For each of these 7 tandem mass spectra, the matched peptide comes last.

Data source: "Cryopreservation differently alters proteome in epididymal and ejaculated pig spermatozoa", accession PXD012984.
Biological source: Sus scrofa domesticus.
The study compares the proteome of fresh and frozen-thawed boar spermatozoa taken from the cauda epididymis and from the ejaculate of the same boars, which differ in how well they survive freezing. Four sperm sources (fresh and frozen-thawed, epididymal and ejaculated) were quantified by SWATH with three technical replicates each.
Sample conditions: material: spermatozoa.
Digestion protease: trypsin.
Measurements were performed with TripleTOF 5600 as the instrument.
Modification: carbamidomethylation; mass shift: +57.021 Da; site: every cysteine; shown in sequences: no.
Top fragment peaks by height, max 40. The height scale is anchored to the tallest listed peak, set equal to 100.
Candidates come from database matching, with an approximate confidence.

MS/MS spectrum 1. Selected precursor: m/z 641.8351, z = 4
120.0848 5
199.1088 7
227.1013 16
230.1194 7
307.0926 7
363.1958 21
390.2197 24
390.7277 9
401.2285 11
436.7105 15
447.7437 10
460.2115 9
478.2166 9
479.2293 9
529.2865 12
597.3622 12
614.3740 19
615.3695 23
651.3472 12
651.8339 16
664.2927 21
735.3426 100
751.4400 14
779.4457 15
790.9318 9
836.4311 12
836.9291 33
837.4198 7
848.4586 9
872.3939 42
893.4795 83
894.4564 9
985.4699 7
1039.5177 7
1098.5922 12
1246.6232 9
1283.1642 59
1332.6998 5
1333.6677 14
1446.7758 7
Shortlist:
1) RPFQLHNPEISFLIHAWDSTR [confident]
Peak assignments:
120.0848 5 ?
199.1088 7 int. PE-28
227.1013 16 int. PE
230.1194 7 ?
307.0926 7 ?
363.1958 21 y3
390.2197 24 b6^2
390.7277 9 ?
401.2285 11 b3
436.7105 15 y7^2
447.7437 10 ?
460.2115 9 y4-18
478.2166 9 y4
479.2293 9 ?
529.2865 12 b4
597.3622 12 ?
614.3740 19 ?
615.3695 23 ?
651.3472 12 b11-18^2
651.8339 16 b11-17^2
664.2927 21 y5
735.3426 100 y6
751.4400 14 ?
779.4457 15 b6
790.9318 9 ?
836.4311 12 y14^2
836.9291 33 ?
837.4198 7 ?
848.4586 9 ?
872.3939 42 y7
893.4795 83 b7
894.4564 9 ?
985.4699 7 y8
1039.5177 7 ?
1098.5922 12 ?
1246.6232 9 ?
1283.1642 59 ?
1332.6998 5 ?
1333.6677 14 ?
1446.7758 7 ?

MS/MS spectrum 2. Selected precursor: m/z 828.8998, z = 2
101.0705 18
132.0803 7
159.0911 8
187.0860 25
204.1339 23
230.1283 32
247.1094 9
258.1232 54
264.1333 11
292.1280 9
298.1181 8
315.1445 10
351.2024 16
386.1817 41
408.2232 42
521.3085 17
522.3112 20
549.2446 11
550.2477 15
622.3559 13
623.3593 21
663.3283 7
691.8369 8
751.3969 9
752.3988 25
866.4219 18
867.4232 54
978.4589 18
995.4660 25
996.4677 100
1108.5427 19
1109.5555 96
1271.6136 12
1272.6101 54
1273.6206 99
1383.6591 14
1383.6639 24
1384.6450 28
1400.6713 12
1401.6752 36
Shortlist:
1) AWQYLEDETLGFGK [confident]
Peak assignments:
101.0705 18 imm(Q)
132.0803 7 ?
159.0911 8 imm(W)
187.0860 25 ?
204.1339 23 y2
230.1283 32 a2
247.1094 9 ?
258.1232 54 b2
264.1333 11 ?
292.1280 9 ?
298.1181 8 ?
315.1445 10 ?
351.2024 16 y3
386.1817 41 b3
408.2232 42 y4
521.3085 17 y5
522.3112 20 ?
549.2446 11 b4
550.2477 15 ?
622.3559 13 y6
623.3593 21 ?
663.3283 7 ?
691.8369 8 ?
751.3969 9 y7
752.3988 25 ?
866.4219 18 y8
867.4232 54 ?
978.4589 18 ?
995.4660 25 y9
996.4677 100 ?
1108.5427 19 y10
1109.5555 96 ?
1271.6136 12 y11
1272.6101 54 ?
1273.6206 99 ?
1383.6591 14 ?
1383.6639 24 ?
1384.6450 28 ?
1400.6713 12 ?
1401.6752 36 ?

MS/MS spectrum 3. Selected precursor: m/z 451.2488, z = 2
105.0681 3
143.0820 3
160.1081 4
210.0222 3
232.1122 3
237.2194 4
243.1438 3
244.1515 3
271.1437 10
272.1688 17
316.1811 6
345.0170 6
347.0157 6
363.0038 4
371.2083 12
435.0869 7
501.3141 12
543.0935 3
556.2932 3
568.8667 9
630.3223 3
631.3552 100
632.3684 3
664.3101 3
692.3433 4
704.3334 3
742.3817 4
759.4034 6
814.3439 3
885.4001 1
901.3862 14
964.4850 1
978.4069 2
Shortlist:
1) AAQPYVPR [probable]
Peak assignments:
105.0681 3 ?
143.0820 3 b2
160.1081 4 ?
210.0222 3 ?
232.1122 3 ?
237.2194 4 ?
243.1438 3 a3
244.1515 3 ?
271.1437 10 b3
272.1688 17 y2
316.1811 6 y5^2
345.0170 6 ?
347.0157 6 ?
363.0038 4 ?
371.2083 12 ?
435.0869 7 ?
501.3141 12 ?
543.0935 3 ?
556.2932 3 ?
568.8667 9 ?
630.3223 3 b6
631.3552 100 y5
632.3684 3 ?
664.3101 3 ?
692.3433 4 ?
704.3334 3 ?
742.3817 4 y6-17
759.4034 6 y6
814.3439 3 ?
885.4001 1 ?
901.3862 14 ?
964.4850 1 ?
978.4069 2 ?

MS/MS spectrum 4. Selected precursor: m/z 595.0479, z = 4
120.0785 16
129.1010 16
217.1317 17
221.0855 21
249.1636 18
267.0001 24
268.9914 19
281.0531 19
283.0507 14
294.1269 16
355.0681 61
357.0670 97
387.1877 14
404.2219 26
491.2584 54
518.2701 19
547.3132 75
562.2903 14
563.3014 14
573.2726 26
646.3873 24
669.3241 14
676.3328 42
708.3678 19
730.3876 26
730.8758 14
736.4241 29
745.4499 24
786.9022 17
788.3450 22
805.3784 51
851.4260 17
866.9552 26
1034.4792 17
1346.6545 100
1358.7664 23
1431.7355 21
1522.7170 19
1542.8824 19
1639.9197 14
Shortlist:
1) DQDVGRPEHLAQILENASTQR [probable]
Peak assignments:
120.0785 16 ?
129.1010 16 ?
217.1317 17 ?
221.0855 21 ?
249.1636 18 ?
267.0001 24 ?
268.9914 19 ?
281.0531 19 ?
283.0507 14 ?
294.1269 16 ?
355.0681 61 ?
357.0670 97 ?
387.1877 14 ?
404.2219 26 y3
491.2584 54 y4
518.2701 19 ?
547.3132 75 ?
562.2903 14 y5
563.3014 14 ?
573.2726 26 ?
646.3873 24 ?
669.3241 14 ?
676.3328 42 y6
708.3678 19 ?
730.3876 26 ?
730.8758 14 ?
736.4241 29 ?
745.4499 24 ?
786.9022 17 b14^2
788.3450 22 y7-17
805.3784 51 y7
851.4260 17 b15^2
866.9552 26 ?
1034.4792 17 b9
1346.6545 100 b12
1358.7664 23 ?
1431.7355 21 ?
1522.7170 19 ?
1542.8824 19 ?
1639.9197 14 ?

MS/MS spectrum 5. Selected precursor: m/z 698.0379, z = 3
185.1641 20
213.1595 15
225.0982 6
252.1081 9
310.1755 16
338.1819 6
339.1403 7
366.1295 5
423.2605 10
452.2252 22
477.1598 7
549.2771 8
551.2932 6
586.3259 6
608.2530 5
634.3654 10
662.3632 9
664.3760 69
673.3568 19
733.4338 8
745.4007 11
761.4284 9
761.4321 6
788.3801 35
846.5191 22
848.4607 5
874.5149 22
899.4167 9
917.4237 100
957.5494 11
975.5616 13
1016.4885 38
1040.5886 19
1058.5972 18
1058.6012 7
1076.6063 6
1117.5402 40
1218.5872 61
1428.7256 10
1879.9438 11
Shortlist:
1) LVLSHNPLTTVEDSYLYK [confident]
Peak assignments:
185.1641 20 a2
213.1595 15 b2
225.0982 6 int. SH
252.1081 9 int. HN
310.1755 16 y2
338.1819 6 int. LSH
339.1403 7 int. SHN
366.1295 5 int. DSY
423.2605 10 y3
452.2252 22 int. LSHN
477.1598 7 ?
549.2771 8 ?
551.2932 6 ?
586.3259 6 y4
608.2530 5 ?
634.3654 10 ?
662.3632 9 ?
664.3760 69 b6
673.3568 19 y5
733.4338 8 a7
745.4007 11 ?
761.4284 9 ?
761.4321 6 b7
788.3801 35 y6
846.5191 22 a8
848.4607 5 ?
874.5149 22 b8
899.4167 9 y7-18
917.4237 100 y7
957.5494 11 b9-18
975.5616 13 b9
1016.4885 38 y8
1040.5886 19 ?
1058.5972 18 ?
1058.6012 7 b10-18
1076.6063 6 b10
1117.5402 40 y9
1218.5872 61 y10
1428.7256 10 y12
1879.9438 11 y16

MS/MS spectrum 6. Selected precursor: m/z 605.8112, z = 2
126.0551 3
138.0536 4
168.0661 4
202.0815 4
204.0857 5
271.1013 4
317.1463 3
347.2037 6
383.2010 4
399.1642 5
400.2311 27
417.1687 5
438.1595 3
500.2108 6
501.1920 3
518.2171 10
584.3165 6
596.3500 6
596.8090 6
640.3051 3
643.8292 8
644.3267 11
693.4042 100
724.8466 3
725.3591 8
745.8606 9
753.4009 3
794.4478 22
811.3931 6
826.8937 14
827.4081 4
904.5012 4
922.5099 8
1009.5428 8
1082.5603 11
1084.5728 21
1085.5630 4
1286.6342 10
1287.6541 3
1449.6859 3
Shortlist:
1) NSSQTPPVPGAR [confident]
Peak assignments:
126.0551 3 ?
138.0536 4 ?
168.0661 4 ?
202.0815 4 b2
204.0857 5 ?
271.1013 4 b3-18
317.1463 3 int. SQT
347.2037 6 y7^2
383.2010 4 y4-17
399.1642 5 b4-18
400.2311 27 y4
417.1687 5 b4
438.1595 3 ?
500.2108 6 b5-18
501.1920 3 b5-17
518.2171 10 b5
584.3165 6 ?
596.3500 6 y6
596.8090 6 precursor-18^2
640.3051 3 ?
643.8292 8 ?
644.3267 11 ?
693.4042 100 y7
724.8466 3 ?
725.3591 8 ?
745.8606 9 ?
753.4009 3 ?
794.4478 22 y8
811.3931 6 b8
826.8937 14 ?
827.4081 4 ?
904.5012 4 y9-18
922.5099 8 y9
1009.5428 8 y10
1082.5603 11 ?
1084.5728 21 ?
1085.5630 4 ?
1286.6342 10 ?
1287.6541 3 ?
1449.6859 3 ?

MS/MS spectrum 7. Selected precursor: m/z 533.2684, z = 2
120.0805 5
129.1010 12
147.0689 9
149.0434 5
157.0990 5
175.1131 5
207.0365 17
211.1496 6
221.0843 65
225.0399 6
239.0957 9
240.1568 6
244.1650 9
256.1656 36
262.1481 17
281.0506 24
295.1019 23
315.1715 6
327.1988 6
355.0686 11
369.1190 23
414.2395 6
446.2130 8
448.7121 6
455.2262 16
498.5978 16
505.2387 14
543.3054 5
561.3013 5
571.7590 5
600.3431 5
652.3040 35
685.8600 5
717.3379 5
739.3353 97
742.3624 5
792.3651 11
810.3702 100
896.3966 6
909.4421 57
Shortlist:
1) GVVASFQDSR [confident]
Peak assignments:
120.0805 5 imm(F)
129.1010 12 a2
147.0689 9 ?
149.0434 5 ?
157.0990 5 b2
175.1131 5 ?
207.0365 17 ?
211.1496 6 ?
221.0843 65 ?
225.0399 6 ?
239.0957 9 ?
240.1568 6 ?
244.1650 9 ?
256.1656 36 b3
262.1481 17 y2
281.0506 24 ?
295.1019 23 ?
315.1715 6 ?
327.1988 6 b4
355.0686 11 ?
369.1190 23 ?
414.2395 6 b5
446.2130 8 y8-18^2
448.7121 6 ?
455.2262 16 y8^2
498.5978 16 ?
505.2387 14 y4
543.3054 5 ?
561.3013 5 b6
571.7590 5 ?
600.3431 5 ?
652.3040 35 y5
685.8600 5 ?
717.3379 5 ?
739.3353 97 y6
742.3624 5 ?
792.3651 11 y7-18
810.3702 100 y7
896.3966 6 ?
909.4421 57 y8